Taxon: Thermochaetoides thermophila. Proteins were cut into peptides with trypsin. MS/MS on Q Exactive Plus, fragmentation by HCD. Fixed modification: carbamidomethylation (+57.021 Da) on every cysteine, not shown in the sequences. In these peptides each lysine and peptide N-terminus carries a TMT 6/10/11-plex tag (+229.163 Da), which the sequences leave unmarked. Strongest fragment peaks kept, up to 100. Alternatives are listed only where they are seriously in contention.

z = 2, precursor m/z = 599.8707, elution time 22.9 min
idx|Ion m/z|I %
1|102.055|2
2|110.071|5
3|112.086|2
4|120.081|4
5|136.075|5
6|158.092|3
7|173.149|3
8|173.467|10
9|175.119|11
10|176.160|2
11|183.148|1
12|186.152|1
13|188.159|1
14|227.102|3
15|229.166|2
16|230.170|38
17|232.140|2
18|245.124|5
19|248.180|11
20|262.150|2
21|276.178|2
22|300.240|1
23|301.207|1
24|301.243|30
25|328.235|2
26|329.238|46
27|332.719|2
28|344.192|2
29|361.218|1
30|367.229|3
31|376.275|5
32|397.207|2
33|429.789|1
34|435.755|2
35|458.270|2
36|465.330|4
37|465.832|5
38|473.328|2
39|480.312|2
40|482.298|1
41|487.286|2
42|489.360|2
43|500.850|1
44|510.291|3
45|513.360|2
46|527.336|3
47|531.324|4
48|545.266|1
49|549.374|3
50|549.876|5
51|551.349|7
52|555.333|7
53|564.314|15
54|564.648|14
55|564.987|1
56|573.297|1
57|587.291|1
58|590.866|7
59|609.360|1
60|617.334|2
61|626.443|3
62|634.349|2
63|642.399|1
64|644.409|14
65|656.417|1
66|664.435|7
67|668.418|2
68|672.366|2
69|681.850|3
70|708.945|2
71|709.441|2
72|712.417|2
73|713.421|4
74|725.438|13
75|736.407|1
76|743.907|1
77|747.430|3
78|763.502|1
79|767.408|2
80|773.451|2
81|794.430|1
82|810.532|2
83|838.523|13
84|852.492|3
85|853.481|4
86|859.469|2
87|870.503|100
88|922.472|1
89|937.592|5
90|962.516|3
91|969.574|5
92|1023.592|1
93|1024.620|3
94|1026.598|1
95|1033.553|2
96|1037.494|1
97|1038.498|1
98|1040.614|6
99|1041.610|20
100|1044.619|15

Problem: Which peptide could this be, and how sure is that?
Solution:
1. VPELGIVSR (confidence 99%)

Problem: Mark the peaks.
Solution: immonium E (102.055); immonium R-17 (112.086); y1-17 (158.092); y1 (175.119); int(PE) (227.102); tag ion (230.170); y2-17 (245.124); y2 (262.150); a1 (301.243); b1 (329.238); y3-17 (344.192); y3 (361.218); int(PELG) (397.207); y8^2 (435.755); int(PELGI) (510.291); a3 (527.336); y5 (531.324); b3 (555.333); parent-18^2 (590.866); int(PELGIV) (609.360); y6 (644.409); b4 (668.418); b5 (725.438); y7 (773.451); a6 (810.532); b6 (838.523); y8-18 (852.492); y8-17 (853.481); y8 (870.503); b7 (937.592); b8 (1024.620)

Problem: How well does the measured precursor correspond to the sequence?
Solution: With a calculated m/z of 599.8715, the error comes to -1.3 ppm.

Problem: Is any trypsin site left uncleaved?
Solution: Count: 0.

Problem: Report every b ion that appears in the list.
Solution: b1, b3, b4, b5, b6, b7 and b8.